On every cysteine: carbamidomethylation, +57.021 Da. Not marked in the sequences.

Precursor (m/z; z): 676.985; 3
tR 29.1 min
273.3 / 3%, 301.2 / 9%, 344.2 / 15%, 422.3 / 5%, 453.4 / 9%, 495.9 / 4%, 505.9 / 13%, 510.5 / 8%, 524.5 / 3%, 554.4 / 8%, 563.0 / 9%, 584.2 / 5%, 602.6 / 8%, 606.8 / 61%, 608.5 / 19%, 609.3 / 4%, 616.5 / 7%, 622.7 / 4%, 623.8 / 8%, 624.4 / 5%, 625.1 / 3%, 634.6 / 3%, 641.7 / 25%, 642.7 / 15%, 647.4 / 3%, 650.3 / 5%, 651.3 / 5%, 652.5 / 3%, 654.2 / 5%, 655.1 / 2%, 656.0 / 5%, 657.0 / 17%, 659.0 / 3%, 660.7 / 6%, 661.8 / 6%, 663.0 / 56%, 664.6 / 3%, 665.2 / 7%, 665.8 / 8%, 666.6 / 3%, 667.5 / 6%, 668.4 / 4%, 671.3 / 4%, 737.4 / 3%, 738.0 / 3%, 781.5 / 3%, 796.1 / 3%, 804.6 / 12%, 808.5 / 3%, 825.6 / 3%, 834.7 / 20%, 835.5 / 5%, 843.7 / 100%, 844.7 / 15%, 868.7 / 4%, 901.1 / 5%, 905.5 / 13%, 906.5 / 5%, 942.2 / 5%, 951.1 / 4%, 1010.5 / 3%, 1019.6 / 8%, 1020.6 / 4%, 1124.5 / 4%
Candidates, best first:
#1 [Carbamyl]-YHPDKNPDNPEAADKFK - very likely
Mods: carbamylation on the N-terminus
Calculated monoisotopic mass: 2027.9337 Da
Bond coverage: 10 of 16
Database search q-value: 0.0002
Taxon: Mus musculus
Order taken from the database: Y1-H2, P3-D4, K5-N6, P7-D8, E11-A12, A13-D14
Interpreted peaks: 344.2 b2 | 422.3 y3 | 453.4 y8++ | 505.9 b8++ | 510.5 y9++ | 563.0 b9++ or y15+++ | 608.5 y5 | 609.3 y5 isotope | 616.5 y11++ | 737.4 y13++ | 804.6 b14++ | 808.5 y7 | 834.7 y15-H2O++ | 843.7 y15++ | 868.7 b15++ | 905.5 y8 | 906.5 y8 isotope | 942.2 b16++ | 1010.5 b8 | 1019.6 y9 | 1020.6 y9 isotope | 1124.5 b9

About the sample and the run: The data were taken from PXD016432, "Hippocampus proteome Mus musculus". Species sampled: Mus musculus. Peptides were generated by digestion with trypsin. Spectra were recorded on Orbitrap Fusion ETD using CID fragmentation. Fragments were measured at unit resolution, so match them within 0.5 m/z.